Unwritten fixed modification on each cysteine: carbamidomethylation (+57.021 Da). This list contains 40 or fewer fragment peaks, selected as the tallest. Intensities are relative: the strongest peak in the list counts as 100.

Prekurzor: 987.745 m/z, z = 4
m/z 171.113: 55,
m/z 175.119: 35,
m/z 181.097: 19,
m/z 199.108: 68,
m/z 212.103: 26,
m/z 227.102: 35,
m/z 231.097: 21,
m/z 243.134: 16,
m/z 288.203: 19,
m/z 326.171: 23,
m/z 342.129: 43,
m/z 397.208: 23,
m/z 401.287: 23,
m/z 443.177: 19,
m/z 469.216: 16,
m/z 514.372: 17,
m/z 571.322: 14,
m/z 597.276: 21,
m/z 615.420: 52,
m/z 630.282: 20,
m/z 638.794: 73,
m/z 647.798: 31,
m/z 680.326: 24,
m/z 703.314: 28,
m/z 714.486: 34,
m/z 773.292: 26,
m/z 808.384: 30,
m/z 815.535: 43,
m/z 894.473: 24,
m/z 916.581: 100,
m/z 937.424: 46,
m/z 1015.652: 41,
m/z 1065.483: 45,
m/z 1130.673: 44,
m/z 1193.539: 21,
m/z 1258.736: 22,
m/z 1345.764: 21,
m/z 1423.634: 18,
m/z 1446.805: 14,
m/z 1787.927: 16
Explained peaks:
y1	175.119
y2	288.203
y3	401.287
y4	514.372
y5	615.420
y6	714.486
y7	815.535
y8	916.581
y9	1015.652
y10	1130.673
y11	1258.736
y12	1345.764
y13	1446.805
y16	1787.927
y16(2+)	894.473
b3	326.171
b6	680.326
b7	808.384
b8	937.424
b9	1065.483
b10	1193.539
b12	1423.634
internal PT-CO	171.113
internal PT-H2O	181.097
internal PT	199.108
internal PE	227.102
internal TE	231.097
internal LE	243.134
internal PED	342.129
internal PTPT	397.208
internal TPED	443.177
Top candidate: VPEPEQQEQQTEVLEPTPTPEDTSQDVTTVTLLLR (prob. 99%)
Calculated monoisotopic mass: 3946.9535 Da
Explained intensity: 80%
Bonds covered: 21 of 34
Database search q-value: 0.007
Protein's organism: Mus musculus
Residues the ladder does not order: V1-E3, P4-Q6, T11-E12, V13-T19, P20-D22

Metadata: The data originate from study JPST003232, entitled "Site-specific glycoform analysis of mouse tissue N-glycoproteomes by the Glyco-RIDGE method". Organism of origin: Mus musculus. Conditions of this sample: material: stomach. The digestion used trypsin. Instrument for these spectra: LTQ Orbitrap Velos.